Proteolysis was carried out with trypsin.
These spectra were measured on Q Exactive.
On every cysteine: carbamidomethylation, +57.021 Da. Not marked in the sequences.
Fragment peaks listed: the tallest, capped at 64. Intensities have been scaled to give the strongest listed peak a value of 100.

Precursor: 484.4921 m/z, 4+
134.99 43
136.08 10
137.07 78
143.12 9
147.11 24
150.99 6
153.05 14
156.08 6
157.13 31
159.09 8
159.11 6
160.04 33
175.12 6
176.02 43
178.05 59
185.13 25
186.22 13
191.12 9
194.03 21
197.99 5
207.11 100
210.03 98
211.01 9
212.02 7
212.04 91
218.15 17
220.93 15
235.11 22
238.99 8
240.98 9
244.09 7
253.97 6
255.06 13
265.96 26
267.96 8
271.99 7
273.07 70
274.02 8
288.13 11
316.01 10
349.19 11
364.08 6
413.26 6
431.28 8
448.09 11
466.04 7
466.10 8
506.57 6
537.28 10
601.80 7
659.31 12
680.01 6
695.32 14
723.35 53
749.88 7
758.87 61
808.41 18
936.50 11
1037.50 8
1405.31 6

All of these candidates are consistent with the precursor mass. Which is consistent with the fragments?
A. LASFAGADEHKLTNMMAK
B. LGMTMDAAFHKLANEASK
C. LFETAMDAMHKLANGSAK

Option A: LASFAGADEHKLTNMMAK. Tally of matched b and y ions: 12 for A, 1 for B and 2 for C.

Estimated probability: 99%
Fragment matches:
| m/z | ion |
|---|---|
| 147.11 | y1 |
| 157.13 | a2 |
| 185.13 | b2 |
| 218.15 | y2 |
| 244.09 | int. GAD |
| 349.19 | y3 |
| 537.28 | y9 2+ |
| 601.80 | y10 2+ |
| 659.31 | y11 2+ |
| 695.32 | y6 |
| 723.35 | y13 2+ |
| 758.87 | y14 2+ |
| 808.41 | y7 |
| 936.50 | y8 |